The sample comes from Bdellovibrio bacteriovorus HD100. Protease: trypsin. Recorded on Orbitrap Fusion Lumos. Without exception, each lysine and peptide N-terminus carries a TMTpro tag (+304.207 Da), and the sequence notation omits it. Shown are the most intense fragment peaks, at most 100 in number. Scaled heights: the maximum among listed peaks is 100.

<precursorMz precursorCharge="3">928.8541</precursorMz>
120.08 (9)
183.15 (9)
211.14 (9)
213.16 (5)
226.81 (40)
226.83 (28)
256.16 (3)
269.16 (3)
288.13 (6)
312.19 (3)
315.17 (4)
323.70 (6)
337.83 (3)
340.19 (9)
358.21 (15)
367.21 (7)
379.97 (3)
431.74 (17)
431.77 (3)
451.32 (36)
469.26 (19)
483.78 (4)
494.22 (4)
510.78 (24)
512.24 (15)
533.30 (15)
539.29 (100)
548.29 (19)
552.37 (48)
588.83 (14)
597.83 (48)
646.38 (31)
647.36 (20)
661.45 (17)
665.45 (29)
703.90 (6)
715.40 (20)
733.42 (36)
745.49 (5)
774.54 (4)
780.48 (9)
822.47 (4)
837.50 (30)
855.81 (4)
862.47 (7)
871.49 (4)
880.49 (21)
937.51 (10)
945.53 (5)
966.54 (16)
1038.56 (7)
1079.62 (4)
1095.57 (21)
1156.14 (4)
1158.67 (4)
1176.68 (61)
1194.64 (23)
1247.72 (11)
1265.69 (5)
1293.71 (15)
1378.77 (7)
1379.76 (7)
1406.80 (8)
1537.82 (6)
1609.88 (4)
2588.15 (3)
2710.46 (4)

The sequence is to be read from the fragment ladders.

The precursor at m/z 928.8541 with charge 3+ has a neutral mass of 2783.540 Da.

In the y series, reading runs from the C-terminus and begins at water plus a proton (19.018):
y1 451.32: +432.30 = K(+304.21)
y2 552.37: +101.05 = T
y3 665.45: +113.08 = L/I
y4 780.48: +115.03 = D
y5 837.50: +57.02 = G
y6 966.54: +129.04 = E
y7 1079.62: +113.08 = L/I
y8 1176.68: +97.06 = P
y9 1247.72: +71.04 = A
y10 1378.77: +131.05 = M
End of the y ladder to MH+: 1405.78 = a gap that this step does not resolve

b ladder, starting at 1.007 for a proton, read from the N-terminus:
b ion 533.30: +532.29 = tentatively M + P, or N + N, after taking off the terminal +304.21, order unknown
b ion 646.38: +113.08 = L/I
b ion 733.42: +87.04 = S
b ion 880.49: +147.07 = F
b ion 937.51: +57.02 = G
b ion 1038.56: +101.05 = T
b ion 1095.57: +57.01 = G
b ion 1194.64: +99.07 = V
b ion 1293.71: +99.07 = V
b ion 1406.80: +113.09 = L/I
b ion 1537.82: +131.02 = M

From these steps alone: [532.29]LSFGTGVVLMAPLEGDLTK. Leu and Ile weigh the same, so both are written L.

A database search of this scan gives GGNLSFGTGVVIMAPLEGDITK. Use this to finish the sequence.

- (+304.21)-GGN: calculated 532.293, observed 532.29
Its calculated mass is 2783.539 Da, and the precursor gives 2783.540.

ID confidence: 0.99
Peak labels:
451.32 → y1 +K
552.37 → y2 +T
665.45 → y3 +I
780.48 → y4 +D
837.50 → y5 +G
966.54 → y6 +E
483.78 → y6^2
1079.62 → y7 +L
1176.68 → y8 +P
1247.72 → y9 +A
1378.77 → y10 +M
533.30 → b3 +GGN
646.38 → b4 +L
733.42 → b5 +S
880.49 → b6 +F
937.51 → b7 +G
1038.56 → b8 +T
1095.57 → b9 +G
1194.64 → b10 +V
1293.71 → b11 +V
1406.80 → b12 +I
1537.82 → b13 +M
1158.67 → y8-H2O
715.40 → b5-H2O
862.47 → b6-H2O
183.15 → PL-CO internal
211.14 → PL internal
213.16 → VI internal
256.16 → GVV internal
315.17 → NLS internal
340.19 → PLE internal
512.24 → PLEGD internal
120.08 → F immonium